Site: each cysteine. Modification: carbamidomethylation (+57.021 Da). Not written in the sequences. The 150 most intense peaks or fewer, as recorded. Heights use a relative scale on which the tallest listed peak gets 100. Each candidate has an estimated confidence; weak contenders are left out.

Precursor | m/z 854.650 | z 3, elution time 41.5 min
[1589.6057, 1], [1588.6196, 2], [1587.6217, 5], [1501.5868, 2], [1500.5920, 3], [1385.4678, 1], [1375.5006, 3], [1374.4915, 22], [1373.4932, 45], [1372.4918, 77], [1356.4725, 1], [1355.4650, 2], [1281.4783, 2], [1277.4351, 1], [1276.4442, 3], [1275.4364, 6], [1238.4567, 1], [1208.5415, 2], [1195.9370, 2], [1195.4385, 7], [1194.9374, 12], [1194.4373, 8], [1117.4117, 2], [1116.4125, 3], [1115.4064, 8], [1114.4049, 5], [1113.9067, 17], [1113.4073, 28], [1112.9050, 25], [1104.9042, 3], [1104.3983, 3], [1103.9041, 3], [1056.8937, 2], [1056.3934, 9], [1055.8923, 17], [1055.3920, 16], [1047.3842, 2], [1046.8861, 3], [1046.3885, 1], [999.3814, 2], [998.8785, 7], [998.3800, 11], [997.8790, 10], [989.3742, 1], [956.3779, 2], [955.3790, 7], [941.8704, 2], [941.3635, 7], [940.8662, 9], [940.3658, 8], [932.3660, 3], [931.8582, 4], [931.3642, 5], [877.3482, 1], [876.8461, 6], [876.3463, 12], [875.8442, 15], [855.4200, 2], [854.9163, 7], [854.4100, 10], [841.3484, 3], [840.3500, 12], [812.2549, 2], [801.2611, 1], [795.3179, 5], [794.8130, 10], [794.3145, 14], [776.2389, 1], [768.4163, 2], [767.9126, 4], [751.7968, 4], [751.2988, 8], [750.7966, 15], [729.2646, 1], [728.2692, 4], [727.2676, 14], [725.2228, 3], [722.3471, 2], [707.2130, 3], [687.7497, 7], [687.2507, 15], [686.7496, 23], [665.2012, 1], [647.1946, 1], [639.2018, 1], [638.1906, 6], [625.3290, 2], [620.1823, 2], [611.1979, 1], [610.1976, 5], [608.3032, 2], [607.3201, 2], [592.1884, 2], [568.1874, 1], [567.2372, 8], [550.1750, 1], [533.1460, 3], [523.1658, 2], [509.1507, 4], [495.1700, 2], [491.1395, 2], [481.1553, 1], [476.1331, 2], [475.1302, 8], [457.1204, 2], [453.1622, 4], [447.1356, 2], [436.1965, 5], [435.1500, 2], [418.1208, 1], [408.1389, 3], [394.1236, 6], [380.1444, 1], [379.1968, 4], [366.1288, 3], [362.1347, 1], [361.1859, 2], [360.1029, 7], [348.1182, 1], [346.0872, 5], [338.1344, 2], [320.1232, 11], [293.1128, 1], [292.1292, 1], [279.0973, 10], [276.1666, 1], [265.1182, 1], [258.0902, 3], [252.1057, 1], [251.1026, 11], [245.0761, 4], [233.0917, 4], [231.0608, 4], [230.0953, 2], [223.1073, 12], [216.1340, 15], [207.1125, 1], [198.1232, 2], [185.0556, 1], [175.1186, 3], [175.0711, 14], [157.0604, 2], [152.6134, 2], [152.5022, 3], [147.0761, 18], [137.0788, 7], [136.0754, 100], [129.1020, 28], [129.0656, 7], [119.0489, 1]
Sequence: SSYDDDEYSKPCCDLCMCTR
Confidence: confident, 99%
PTMs: only the fixed ones; Molecular formula: C100H152N28O41S5; Theoretical neutral mass: 2560.9273 Da; Matched intensity: 86%; Backbone bonds with an ion: 18 of 19; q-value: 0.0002; Neutral mass: 2560.928 Da; Cleavage: one end was not made by the enzyme
Peak annotations: 175.1186 = y1, 276.1666 = y2, 436.1965 = y3, 567.2372 = y4, 727.2676 = y5, 840.3500 = y6, 955.3790 = y7, 1115.4064 = y8, 1275.4364 = y9, 1372.4918 = y10, 686.7496 = y10++, 1500.5920 = y11, 750.7966 = y11++, 1587.6217 = y12, 794.3145 = y12++, 875.8442 = y13++, 940.3658 = y14++, 997.8790 = y15++, 1055.3920 = y16++, 1112.9050 = y17++, 175.0711 = b2, 338.1344 = b3, 453.1622 = b4, 568.1874 = b5, 812.2549 = b7, 1355.4650 = y10-NH3, 931.3642 = y14-H2O++, 989.3742 = y15-NH3++, 1046.3885 = y16-H2O++, 1046.8861 = y16-NH3++, 1103.9041 = y17-H2O++, 157.0604 = b2-H2O, 320.1232 = b3-H2O, 435.1500 = b4-H2O, 550.1750 = b5-H2O, 665.2012 = b6-H2O, 147.0761 = a2, 198.1232 = internal SK-H2O, 216.1340 = internal SK, 223.1073 = internal SY-CO, 230.0953 = internal PC-CO, 231.0608 = internal DD, 233.0917 = internal SY-H2O, 245.0761 = internal DE, 251.1026 = internal SY, 258.0902 = internal PC, 265.1182 = internal EY-CO, 279.0973 = internal YD, 293.1128 = internal EY, 346.0872 = internal DDD, 348.1182 = internal SYD-H2O, 360.1029 = internal DDE, 361.1859 = internal YSK-H2O, 362.1347 = internal EYS-H2O, 366.1288 = internal SYD, 379.1968 = internal YSK, 380.1444 = internal EYS, 394.1236 = internal YDD, 408.1389 = internal DEY, 418.1208 = internal PCC, 475.1302 = internal DDDE, 481.1553 = internal SYDD, 495.1700 = internal DEYS, 509.1507 = internal YDDD, 523.1658 = internal DDEY, 533.1460 = internal PCCD, 136.0754 = immonium Y, 137.0788 = immonium Y M+1, 252.1057 = internal SY M+1, 476.1331 = internal DDDE M+1, 687.2507 = y10++ M+1, 687.7497 = y10++ M+2, 728.2692 = y5 M+1, 751.2988 = y11++ M+1, 751.7968 = y11++ M+2, 794.8130 = y12++ M+1, 795.3179 = y12++ M+2, 841.3484 = y6 M+1, 876.3463 = y13++ M+1, 876.8461 = y13++ M+2, 877.3482 = y13++ M+3, 931.8582 = y14-H2O++ M+1, 932.3660 = y14-H2O++ M+2, 940.8662 = y14++ M+1, 941.3635 = y14++ M+2, 941.8704 = y14++ M+3, 956.3779 = y7 M+1, 998.3800 = y15++ M+1, 998.8785 = y15++ M+2, 999.3814 = y15++ M+3, 1047.3842 = y16-NH3++ M+1, 1055.8923 = y16++ M+1, 1056.3934 = y16++ M+2, 1056.8937 = y16++ M+3, 1104.3983 = y17-H2O++ M+1, 1104.9042 = y17-H2O++ M+2, 1113.4073 = y17++ M+1, 1113.9067 = y17++ M+2, 1114.4049 = y17++ M+3, 1116.4125 = y8 M+1, 1117.4117 = y8 M+2, 1276.4442 = y9 M+1, 1356.4725 = y10-NH3 M+1, 1373.4932 = y10 M+1, 1374.4915 = y10 M+2, 1375.5006 = y10 M+3, 1501.5868 = y11 M+1, 1588.6196 = y12 M+1

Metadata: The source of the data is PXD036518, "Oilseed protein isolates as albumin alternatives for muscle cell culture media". Conditions of this sample: organism: Glycine max; material: soybean protein isolate; extract: alkaline extraction, acid precipitation, soluble at pH 7.2, ultrafiltration 3 kDa. Digestion of the proteins employed trypsin. Instrument used: Orbitrap Exploris 480. Fragmentation used: HCD.